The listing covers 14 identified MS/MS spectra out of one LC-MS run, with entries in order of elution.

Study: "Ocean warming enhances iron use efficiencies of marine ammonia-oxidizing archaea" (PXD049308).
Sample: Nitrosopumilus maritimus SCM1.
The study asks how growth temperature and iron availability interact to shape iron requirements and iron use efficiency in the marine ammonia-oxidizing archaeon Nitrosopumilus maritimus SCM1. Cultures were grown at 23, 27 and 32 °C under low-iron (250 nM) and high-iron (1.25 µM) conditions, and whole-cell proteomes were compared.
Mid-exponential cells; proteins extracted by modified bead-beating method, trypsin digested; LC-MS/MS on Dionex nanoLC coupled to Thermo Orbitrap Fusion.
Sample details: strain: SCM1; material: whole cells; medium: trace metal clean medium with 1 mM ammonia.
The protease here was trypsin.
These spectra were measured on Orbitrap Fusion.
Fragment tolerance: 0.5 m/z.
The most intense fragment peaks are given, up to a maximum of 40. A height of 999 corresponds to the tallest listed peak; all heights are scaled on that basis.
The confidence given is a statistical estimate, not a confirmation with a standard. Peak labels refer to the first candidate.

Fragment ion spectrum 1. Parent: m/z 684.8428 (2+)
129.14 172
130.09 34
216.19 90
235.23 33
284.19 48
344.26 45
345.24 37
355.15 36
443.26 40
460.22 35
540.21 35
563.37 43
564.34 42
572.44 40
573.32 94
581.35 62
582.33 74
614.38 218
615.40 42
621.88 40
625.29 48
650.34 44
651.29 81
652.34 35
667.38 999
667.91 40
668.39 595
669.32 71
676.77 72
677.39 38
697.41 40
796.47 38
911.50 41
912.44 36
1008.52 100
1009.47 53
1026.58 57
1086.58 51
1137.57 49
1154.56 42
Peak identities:
- y2, 284.19
- y5, 581.35
- b2, 216.19
- b3, 344.26
- y1-H2O, 129.14
- y5-H2O, 563.37
- y9-NH3, 1008.52
- y9-NH3 M+1, 1009.47
Top hit: SKQDDVDSPIHK, 90%
Precursor mass error: +2.1 ppm | Intensity explained: 16% | Protein's organism: Nitrosopumilus maritimus

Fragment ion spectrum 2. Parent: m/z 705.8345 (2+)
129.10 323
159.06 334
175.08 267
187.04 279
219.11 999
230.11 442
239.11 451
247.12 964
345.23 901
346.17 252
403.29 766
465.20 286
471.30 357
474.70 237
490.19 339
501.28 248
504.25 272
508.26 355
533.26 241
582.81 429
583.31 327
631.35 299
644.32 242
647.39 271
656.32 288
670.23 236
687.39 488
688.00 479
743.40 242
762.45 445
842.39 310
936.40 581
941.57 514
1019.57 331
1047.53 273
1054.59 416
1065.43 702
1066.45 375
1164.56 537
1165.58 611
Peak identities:
- y4, 403.29
- y6, 647.39
- y8, 936.40
- y9, 1065.43
- y9++, 533.26
- y10, 1164.56
- y10++, 582.81
- y11++, 656.32
- b2, 247.12
- b3, 346.17
- y1-H2O, 129.10
- y2-NH3, 187.04
- y5-NH3, 501.28
- a2, 219.11
- y9 M+1, 1066.45
Top hit: VFVEC(+57.02)EEDKAGK, 99%
Precursor mass error: +3.4 ppm | Intensity explained: 43% | Protein's organism: Nitrosopumilus maritimus

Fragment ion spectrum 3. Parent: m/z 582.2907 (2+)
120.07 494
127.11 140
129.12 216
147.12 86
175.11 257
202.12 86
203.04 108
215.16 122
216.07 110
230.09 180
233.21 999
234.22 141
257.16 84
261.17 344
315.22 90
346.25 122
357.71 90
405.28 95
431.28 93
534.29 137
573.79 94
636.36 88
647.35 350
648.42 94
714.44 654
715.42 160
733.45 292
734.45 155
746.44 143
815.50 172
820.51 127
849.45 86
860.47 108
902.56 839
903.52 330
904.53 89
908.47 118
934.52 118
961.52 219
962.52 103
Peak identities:
- y1, 147.12
- y5, 636.36
- y6, 733.45
- y7, 820.51
- y8, 934.52
- b2, 230.09
- b4, 431.28
- y1-H2O, 129.12
- a2, 202.12
- y6 M+1, 734.45
Top hit: NDNSPYVNLK, 90%; alternatively AMTNVLENSGK, 5%
Precursor mass error: +4.3 ppm | Intensity explained: 17% | Protein's organism: Nitrosopumilus maritimus

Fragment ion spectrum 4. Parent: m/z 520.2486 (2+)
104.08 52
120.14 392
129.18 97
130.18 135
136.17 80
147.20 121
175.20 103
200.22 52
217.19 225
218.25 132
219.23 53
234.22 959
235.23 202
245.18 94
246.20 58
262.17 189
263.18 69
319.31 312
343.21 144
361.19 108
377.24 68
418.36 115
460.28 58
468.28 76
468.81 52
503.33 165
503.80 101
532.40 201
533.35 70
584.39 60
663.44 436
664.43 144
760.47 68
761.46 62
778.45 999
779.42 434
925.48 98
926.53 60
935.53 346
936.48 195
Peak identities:
- y1, 147.20
- y2, 218.25
- y3, 319.31
- y4, 418.36
- y5, 532.40
- y6, 663.44
- y7, 778.45
- y8, 925.48
- b2, 262.17
- b3, 377.24
- y1-H2O, 129.18
- y1-NH3, 130.18
- y2-H2O, 200.22
- y7-H2O, 760.47
- b2-NH3, 245.18
- a2, 234.22
- imm(M), 104.08
- imm(F), 120.14
- y5 M+1, 533.35
- y6 M+1, 664.43
- y7 M+1, 779.42
- y8 M+1, 926.53
Top hit: NFDMNVTAK, 99%
Precursor mass error: +2.1 ppm | Intensity explained: 71% | Protein's organism: Nitrosopumilus maritimus

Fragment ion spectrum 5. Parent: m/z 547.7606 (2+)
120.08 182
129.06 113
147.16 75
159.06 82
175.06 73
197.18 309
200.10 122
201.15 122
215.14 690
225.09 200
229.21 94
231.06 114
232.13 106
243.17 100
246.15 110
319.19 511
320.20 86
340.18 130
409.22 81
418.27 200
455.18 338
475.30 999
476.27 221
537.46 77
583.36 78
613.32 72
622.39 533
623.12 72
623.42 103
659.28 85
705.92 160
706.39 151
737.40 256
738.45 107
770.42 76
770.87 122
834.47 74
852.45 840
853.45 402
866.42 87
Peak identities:
- y1, 175.06
- y2, 232.13
- y3, 319.19
- y4, 418.27
- y5, 475.30
- y6, 622.39
- y7, 737.40
- y8, 852.45
- b2, 243.17
- y5-H2O++, 229.21
- y8-H2O, 834.47
- b2-H2O, 225.09
- b3-H2O, 340.18
- b4-H2O, 455.18
- b6-H2O, 659.28
- a2, 215.14
- imm(F), 120.08
- y5 M+1, 476.27
- y7 M+1, 738.45
- y8 M+1, 853.45
Top hit: EIDDFGVSGR, 99%
Precursor mass error: +2.4 ppm | Intensity explained: 74% | Protein's organism: Nitrosopumilus maritimus

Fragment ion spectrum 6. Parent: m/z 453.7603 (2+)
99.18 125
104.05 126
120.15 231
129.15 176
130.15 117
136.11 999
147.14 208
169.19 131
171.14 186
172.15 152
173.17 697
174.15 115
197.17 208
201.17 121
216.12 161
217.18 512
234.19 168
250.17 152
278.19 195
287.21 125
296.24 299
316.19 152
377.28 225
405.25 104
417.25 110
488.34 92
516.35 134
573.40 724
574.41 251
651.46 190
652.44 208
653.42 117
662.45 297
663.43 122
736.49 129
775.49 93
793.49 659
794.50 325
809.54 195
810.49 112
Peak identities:
- y1, 147.14
- y2, 278.19
- y3, 377.28
- y5, 573.40
- y5++, 287.21
- y6, 736.49
- y7, 793.49
- b2, 171.14
- y1-H2O, 129.15
- b3-H2O, 316.19
- imm(M), 104.05
- imm(Y), 136.11
- y5 M+1, 574.41
- y7 M+1, 794.50
Top hit: IGYPVVMK, 99%
Precursor mass error: +1.7 ppm | Intensity explained: 47% | Protein's organism: Nitrosopumilus maritimus

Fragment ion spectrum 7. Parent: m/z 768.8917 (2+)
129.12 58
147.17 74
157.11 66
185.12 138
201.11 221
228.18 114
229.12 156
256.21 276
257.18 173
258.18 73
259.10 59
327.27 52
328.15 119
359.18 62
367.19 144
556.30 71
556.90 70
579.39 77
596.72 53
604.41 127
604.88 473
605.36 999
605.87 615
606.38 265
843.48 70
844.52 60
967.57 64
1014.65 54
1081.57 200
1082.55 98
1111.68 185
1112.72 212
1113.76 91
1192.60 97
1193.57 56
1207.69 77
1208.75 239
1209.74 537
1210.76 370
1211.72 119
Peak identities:
- y1, 147.17
- y3, 367.19
- y5, 579.39
- y8, 967.57
- y9, 1081.57
- y10, 1209.74
- y10++, 605.36
- b2, 229.12
- b3, 328.15
- y1-H2O, 129.12
- y10-NH3, 1192.60
- a2, 201.11
- y9 M+1, 1082.55
- y10-NH3 M+1, 1193.57
- y10 M+1, 1210.76
Top hit: DIVQNC(+57.02)DIVIGYK, 99%
Precursor mass error: +2.3 ppm | Intensity explained: 46% | Protein's organism: Nitrosopumilus maritimus

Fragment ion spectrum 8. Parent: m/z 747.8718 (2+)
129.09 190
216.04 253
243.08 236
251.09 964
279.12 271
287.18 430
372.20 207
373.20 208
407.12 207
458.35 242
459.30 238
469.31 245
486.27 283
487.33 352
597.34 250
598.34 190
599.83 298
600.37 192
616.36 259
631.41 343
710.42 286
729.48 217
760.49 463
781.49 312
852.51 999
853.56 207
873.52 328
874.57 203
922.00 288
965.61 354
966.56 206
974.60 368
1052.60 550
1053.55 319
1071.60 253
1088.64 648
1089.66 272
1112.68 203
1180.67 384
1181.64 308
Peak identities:
- y5, 631.41
- y6, 760.49
- y7, 873.52
- y8, 974.60
- y9, 1088.64
- b2, 279.12
- b3, 407.12
- y1-H2O, 129.09
- y9-NH3, 1071.60
- y10-H2O++, 599.83
- a2, 251.09
- y7 M+1, 874.57
- y9 M+1, 1089.66
Top hit: DYQNTIELEELK, 99%
Precursor mass error: +2.7 ppm | Intensity explained: 37% | Protein's organism: Nitrosopumilus maritimus

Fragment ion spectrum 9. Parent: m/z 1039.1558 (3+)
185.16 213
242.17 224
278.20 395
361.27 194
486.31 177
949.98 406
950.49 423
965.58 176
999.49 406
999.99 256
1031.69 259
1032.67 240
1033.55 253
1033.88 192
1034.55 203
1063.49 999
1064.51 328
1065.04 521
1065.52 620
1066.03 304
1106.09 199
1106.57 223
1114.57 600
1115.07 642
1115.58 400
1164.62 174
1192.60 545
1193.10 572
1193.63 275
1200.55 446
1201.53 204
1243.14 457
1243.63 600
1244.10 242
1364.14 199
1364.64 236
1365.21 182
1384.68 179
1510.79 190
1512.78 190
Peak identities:
- y2, 278.20
- y9, 1063.49
- y10, 1200.55
- y12, 1384.68
- y14, 1512.78
- y18++, 949.98
- y19++, 999.49
- y20++, 1065.04
- y21++, 1114.57
- y23++, 1192.60
- y24++, 1243.14
- y26++, 1364.14
- b2, 185.16
- b3, 242.17
- b5-NH3, 486.31
- a4, 361.27
- parent-H2O+++, 1033.55
- y9 M+1, 1064.51
- y10 M+1, 1201.53
Top hit: IAGFNQTGVVMVANNSGAAIHPEADEEDMK, 90%
Precursor mass error: +2.2 ppm | Intensity explained: 51% | Protein's organism: Nitrosopumilus maritimus

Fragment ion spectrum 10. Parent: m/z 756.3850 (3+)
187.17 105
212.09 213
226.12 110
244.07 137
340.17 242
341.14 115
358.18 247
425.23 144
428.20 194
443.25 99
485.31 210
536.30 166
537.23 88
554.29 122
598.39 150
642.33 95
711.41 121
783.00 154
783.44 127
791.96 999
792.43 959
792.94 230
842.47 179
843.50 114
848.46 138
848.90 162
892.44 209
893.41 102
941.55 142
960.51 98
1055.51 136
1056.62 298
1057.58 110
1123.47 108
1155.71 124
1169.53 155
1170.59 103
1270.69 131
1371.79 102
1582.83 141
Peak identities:
- y4, 428.20
- y5, 485.31
- y6, 598.39
- y7, 711.41
- y8, 842.47
- y9, 941.55
- y10, 1056.62
- y11, 1155.71
- y12, 1270.69
- y13, 1371.79
- y15, 1582.83
- y15++, 791.96
- y16++, 848.90
- b2, 244.07
- b3, 358.18
- b16++, 892.44
- y15-H2O++, 783.00
- b2-H2O, 226.12
- b3-H2O, 340.17
- b5-H2O, 554.29
- a4, 443.25
- y8 M+1, 843.50
- y10 M+1, 1057.58
Top hit: ENNITLPNTDVDVMIIGHGSK, 99%
Precursor mass error: +3.0 ppm | Intensity explained: 59% | Protein's organism: Nitrosopumilus maritimus

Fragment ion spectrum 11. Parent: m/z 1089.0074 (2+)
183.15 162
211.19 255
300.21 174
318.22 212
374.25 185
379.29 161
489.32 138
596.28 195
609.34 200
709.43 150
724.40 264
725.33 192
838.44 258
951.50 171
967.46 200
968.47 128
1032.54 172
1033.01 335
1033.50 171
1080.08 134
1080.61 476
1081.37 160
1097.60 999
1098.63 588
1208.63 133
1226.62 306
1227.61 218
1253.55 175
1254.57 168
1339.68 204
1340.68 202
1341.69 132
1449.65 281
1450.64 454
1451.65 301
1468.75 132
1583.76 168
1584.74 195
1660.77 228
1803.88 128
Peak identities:
- y3, 379.29
- y5, 609.34
- y6, 724.40
- y9, 1097.60
- y10, 1226.62
- y11, 1339.68
- y12, 1468.75
- y13, 1583.76
- y15, 1803.88
- y17++, 1032.54
- b2, 211.19
- b3, 374.25
- b6, 709.43
- b7, 838.44
- b8, 951.50
- b11, 1340.68
- y10-H2O, 1208.63
- a2, 183.15
- parent-H2O++, 1080.08
- y9 M+1, 1098.63
- y10 M+1, 1227.61
- b11 M+1, 1341.69
- y13 M+1, 1584.74
Top hit: LPYGYDELEPYIDTETMK, 99%
Precursor mass error: +3.7 ppm | Intensity explained: 58% | Protein's organism: Nitrosopumilus maritimus

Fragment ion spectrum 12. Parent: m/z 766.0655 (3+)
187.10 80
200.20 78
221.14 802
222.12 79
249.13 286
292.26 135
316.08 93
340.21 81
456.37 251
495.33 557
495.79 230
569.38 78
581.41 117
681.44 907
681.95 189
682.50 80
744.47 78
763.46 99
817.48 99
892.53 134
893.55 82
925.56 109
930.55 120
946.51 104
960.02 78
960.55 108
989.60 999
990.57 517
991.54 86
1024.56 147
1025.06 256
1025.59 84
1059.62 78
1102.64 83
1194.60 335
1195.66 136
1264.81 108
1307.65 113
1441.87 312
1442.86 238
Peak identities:
- y6, 763.46
- y7, 892.53
- y8, 989.60
- y8++, 495.33
- y9, 1102.64
- y12, 1441.87
- y16++, 960.02
- y17++, 1024.56
- b2, 249.13
- b10, 1194.60
- b11, 1307.65
- a2, 221.14
- y7 M+1, 893.55
- y8 M+1, 990.57
- b10 M+1, 1195.66
- y12 M+1, 1442.86
Top hit: TFEGEYKPLEIPEENLFLK, 90%
Precursor mass error: +3.1 ppm | Intensity explained: 58% | Protein's organism: Nitrosopumilus maritimus

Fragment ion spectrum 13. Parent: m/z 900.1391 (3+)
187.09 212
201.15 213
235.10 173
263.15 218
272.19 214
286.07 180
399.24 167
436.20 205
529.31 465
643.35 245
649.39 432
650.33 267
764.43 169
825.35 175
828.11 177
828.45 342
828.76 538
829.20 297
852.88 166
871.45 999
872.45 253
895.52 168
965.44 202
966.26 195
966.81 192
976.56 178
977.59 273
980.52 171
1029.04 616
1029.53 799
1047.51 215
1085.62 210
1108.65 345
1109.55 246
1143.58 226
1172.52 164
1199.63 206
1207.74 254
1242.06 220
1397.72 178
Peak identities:
- y17++, 980.52
- y18++, 1029.53
- y19++, 1085.62
- b3, 286.07
- b5, 529.31
- b19-H2O++, 1047.51
Top hit: LGDGWLPIGYTPELFEDHAAQIKK, 90%
Precursor mass error: +5.6 ppm | Intensity explained: 18% | Protein's organism: Nitrosopumilus maritimus

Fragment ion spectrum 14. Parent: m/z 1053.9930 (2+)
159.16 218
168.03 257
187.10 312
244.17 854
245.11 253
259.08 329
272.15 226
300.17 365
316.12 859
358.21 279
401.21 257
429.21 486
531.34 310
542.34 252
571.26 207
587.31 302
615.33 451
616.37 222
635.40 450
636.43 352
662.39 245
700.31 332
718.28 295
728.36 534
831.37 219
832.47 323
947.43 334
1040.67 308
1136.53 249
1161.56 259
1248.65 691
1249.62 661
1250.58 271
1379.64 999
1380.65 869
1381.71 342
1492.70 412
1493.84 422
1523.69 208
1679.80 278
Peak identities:
- y2, 244.17
- y5, 531.34
- y6, 662.39
- y8, 832.47
- y9, 947.43
- y11, 1161.56
- y12, 1248.65
- y13, 1379.64
- y14, 1492.70
- b2, 187.10
- b3, 316.12
- b4, 429.21
- b5, 615.33
- b6, 728.36
- a4, 401.21
- a5, 587.31
- imm(W), 159.16
- b5 M+1, 616.37
- y12 M+1, 1249.62
- y13 M+1, 1380.65
- y14 M+1, 1493.84
Top hit: ADEIWLMSDVDGLMTADPK, 99%
Precursor mass error: +3.1 ppm | Intensity explained: 65% | Protein's organism: Nitrosopumilus maritimus